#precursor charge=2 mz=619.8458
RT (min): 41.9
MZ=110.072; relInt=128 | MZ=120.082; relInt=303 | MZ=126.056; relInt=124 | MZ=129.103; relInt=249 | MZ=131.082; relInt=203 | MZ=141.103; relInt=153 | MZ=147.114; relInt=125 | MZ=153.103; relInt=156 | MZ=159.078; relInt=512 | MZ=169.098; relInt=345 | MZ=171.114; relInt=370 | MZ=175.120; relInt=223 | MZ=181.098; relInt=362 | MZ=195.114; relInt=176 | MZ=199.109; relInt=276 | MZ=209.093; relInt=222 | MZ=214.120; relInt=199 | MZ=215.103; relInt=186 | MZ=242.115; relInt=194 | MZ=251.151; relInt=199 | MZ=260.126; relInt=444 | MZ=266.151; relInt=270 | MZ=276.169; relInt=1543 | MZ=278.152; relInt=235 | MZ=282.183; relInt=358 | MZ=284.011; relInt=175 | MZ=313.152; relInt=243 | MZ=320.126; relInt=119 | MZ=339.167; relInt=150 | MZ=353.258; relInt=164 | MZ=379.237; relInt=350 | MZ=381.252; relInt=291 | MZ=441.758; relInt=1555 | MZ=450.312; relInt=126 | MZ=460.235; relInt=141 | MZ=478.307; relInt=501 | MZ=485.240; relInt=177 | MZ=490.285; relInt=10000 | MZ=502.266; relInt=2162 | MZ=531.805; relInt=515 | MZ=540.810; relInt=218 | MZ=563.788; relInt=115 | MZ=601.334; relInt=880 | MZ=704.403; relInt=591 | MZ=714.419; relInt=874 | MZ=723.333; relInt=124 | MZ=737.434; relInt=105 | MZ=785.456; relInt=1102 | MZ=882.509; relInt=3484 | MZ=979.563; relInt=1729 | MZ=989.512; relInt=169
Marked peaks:
175.120 y1 +R
276.169 y2 +T
502.266 y4 +PE
601.334 y5 +V
714.419 y6 +L
785.456 y7 +A
882.509 y8 +P
441.758 y8^2+
979.563 y9 +P
490.285 y9^2+
540.810 y10^2+ +T
159.078 b2 +SA
260.126 b3 +T
485.240 y4-NH3
531.805 y10-H2O^2+
242.115 b3-H2O
339.167 b4-H2O
131.082 a2
141.103 int. PA-CO
169.098 int. PA
171.114 int. TP-CO
181.098 int. TP-H2O
195.114 int. PP
199.109 int. TP
266.151 int. PPA
282.183 int. PAL
379.237 int. PPAL
381.252 int. PALV
478.307 int. PPALV
Candidate: SATPPALVPETR
ID confidence: near certain
Modified residues: none
Backbone bonds with an ion: 9 of 11
Source protein: F-box only protein 42 (FBXO42, Q6P3S6)
Location: 376-387
Stretches of unproven order: S1-A2, P9-E10

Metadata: The sample was obtained from Homo sapiens. Precursor fragmentation: HCD.